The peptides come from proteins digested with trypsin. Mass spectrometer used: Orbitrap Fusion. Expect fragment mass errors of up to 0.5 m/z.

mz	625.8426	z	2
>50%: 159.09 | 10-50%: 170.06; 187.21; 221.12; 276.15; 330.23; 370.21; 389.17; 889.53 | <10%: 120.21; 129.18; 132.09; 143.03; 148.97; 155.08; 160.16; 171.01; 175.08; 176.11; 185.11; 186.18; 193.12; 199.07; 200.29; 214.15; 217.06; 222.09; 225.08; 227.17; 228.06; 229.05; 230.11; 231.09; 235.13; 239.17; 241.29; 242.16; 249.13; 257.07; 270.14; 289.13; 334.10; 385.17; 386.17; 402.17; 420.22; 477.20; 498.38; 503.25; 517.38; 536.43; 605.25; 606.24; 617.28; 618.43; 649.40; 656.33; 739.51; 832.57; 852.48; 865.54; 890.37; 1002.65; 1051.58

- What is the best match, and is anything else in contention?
  FTIGLLWSGEK 0.99

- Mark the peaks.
  y1-18 129.18; imm. W 159.09; a2 221.12; b2-18 231.09; b2 249.13; y2 276.15; a3 334.10; y4 420.22; y5 606.24; y7 832.57; y8 889.53; y8 iso1 890.37; y9 1002.65

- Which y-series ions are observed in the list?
  y2, y4, y5, y7, y8 and y9.

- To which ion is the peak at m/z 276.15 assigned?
  Ion y2 is the peak at m/z 276.15: the last 2 residues (EK), charge 1+.

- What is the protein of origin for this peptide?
  Conserved membrane protein (MSMEI_6246, I7GAS2), residues 189 to 199; number of other genes with the same peptide: 1.